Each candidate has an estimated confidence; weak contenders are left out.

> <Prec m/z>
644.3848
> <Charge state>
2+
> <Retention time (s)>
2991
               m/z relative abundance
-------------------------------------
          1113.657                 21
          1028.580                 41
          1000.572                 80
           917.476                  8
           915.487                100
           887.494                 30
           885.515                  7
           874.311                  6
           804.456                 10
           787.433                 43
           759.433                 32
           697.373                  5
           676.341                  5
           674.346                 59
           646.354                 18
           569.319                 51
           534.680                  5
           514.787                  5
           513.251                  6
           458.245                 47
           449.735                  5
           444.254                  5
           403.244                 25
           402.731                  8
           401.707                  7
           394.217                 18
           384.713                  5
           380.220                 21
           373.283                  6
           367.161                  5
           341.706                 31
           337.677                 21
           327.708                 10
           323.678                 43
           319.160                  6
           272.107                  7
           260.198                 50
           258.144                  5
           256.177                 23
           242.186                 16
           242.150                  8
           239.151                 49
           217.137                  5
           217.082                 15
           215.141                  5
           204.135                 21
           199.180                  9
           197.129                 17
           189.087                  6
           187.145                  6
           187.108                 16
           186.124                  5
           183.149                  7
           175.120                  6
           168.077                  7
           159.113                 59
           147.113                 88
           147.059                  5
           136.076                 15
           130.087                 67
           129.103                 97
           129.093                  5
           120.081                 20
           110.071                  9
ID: VRFPC(pam)IQIIK (medium)
Ion assignments: y1 (147.113), y2 (260.198), y3 (373.283), y7 (885.515), b2 (256.177), b3 (403.244), b5 (674.346), b5^2 (337.677), b6 (787.433), b6^2 (394.217), b7 (915.487), b7^2 (458.245), b8 (1028.580), b8^2 (514.787), y1-H2O (129.103), y1-NH3 (130.087), y2-H2O (242.186), b2-NH3 (239.151), b7-NH3^2 (449.735), a5 (646.354), a6 (759.433), a7 (887.494), a8 (1000.572), int(IQ) (242.150), int(PC(pam)) (272.107), int(PC(pam)IQ) (513.251), imm. F (120.081)

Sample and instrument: This one is from Arabidopsis thaliana. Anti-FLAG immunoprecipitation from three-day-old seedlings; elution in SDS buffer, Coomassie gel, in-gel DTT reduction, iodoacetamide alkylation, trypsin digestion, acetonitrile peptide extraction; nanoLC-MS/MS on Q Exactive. Conditions of this sample: material: seedlings, 3 days old; strain: Col-0; genotype: pACTIN2::FLAG-eL18y transgenic; extract: anti-FLAG immunoprecipitate; method: in-gel digest, nanoLC-MS/MS Q Exactive. The proteins were cleaved with trypsin. Precursor fragmentation: HCD.